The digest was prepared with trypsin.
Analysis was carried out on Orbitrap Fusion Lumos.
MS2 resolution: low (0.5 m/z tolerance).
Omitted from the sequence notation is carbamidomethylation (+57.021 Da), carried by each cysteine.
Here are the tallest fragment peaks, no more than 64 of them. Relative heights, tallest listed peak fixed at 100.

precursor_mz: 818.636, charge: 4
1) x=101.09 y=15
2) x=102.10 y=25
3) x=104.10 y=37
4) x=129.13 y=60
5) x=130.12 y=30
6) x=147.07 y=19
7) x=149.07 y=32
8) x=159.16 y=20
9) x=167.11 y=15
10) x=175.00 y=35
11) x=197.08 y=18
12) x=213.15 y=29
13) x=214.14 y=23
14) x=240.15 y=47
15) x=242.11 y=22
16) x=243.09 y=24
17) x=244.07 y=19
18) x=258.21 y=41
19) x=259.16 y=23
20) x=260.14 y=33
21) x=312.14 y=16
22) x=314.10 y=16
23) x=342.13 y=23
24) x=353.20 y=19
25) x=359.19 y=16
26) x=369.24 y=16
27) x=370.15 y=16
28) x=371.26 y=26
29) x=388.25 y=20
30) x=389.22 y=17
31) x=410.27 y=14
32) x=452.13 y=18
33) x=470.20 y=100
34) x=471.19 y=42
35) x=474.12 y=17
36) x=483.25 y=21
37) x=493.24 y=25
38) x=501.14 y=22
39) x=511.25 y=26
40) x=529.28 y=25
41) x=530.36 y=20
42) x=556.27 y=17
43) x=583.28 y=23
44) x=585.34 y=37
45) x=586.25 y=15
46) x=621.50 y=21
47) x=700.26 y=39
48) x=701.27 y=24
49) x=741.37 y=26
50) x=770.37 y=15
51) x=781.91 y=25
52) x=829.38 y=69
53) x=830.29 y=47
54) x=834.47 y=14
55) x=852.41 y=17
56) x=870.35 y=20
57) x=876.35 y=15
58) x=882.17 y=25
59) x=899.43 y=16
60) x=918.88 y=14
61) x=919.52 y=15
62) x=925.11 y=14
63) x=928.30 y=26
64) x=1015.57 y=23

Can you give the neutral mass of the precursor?
3270.515 Da, where the mass equals 4 times (m/z − 1.00728).

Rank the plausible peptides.
EKLGTPDEQLEM(ox)ANCQAVILSVEDDTGHR, probability 99%

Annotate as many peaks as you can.
102.10 a1+, 175.00 y1+, 240.15 b2-H2O+, 258.21 b2+, 312.14 y2+, 353.20 b3-H2O+, 369.24 y3+, 371.26 b3+, 410.27 b4-H2O+, 470.20 y4+, 471.19 y4+ iso1, 511.25 b5-H2O+, 529.28 b5+, 556.27 b10++, 585.34 y5+, 586.25 y5+ iso1, 621.50 y11++, 700.26 y6+, 741.37 b7+, 770.37 y14++, 829.38 y7+, 830.29 y7+ iso1, 852.41 b8-H2O+, 870.35 b8+, 928.30 y8+, 1015.57 y9+